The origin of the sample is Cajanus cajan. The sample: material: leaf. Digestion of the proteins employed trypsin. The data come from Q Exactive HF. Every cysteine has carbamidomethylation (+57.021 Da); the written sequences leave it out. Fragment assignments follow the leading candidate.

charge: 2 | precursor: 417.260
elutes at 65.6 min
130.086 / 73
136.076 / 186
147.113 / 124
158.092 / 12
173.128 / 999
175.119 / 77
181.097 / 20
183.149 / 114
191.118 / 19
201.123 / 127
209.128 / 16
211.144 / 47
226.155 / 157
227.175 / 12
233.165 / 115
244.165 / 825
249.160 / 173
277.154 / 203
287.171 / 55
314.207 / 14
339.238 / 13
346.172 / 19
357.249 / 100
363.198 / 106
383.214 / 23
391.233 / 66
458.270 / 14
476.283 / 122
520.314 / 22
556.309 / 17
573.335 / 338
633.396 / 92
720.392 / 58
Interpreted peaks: 173.13 -> a2, 244.17 -> y2, 277.15 -> int(LY), 136.08 -> imm. Y, 249.16 -> int(LY-28), 226.16 -> y2-18, 201.12 -> b2, 147.11 -> y1, 183.15 -> int(IP-28), 357.25 -> y3, 633.40 -> y5, 130.09 -> y1-17, 211.14 -> int(IP), 520.31 -> y4, 314.21 -> b3, 339.24 -> y3-18, 227.18 -> int(IL)
Best candidate: SILYIPK
Confidence in the match: 98%
Could also be: n/a
Modified residues: none | Elemental formula: C41H68N8O10 | Calculated mass: 832.5058 Da | Share of listed intensity explained: 75% | Backbone bonds with an ion: 5 of 6 | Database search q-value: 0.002 | Source protein: ER membrane protein complex subunit 1 (KK1_011400, A0A151TDP5) | Residues: 133-139 | Order not shown by the fragments: S1-I2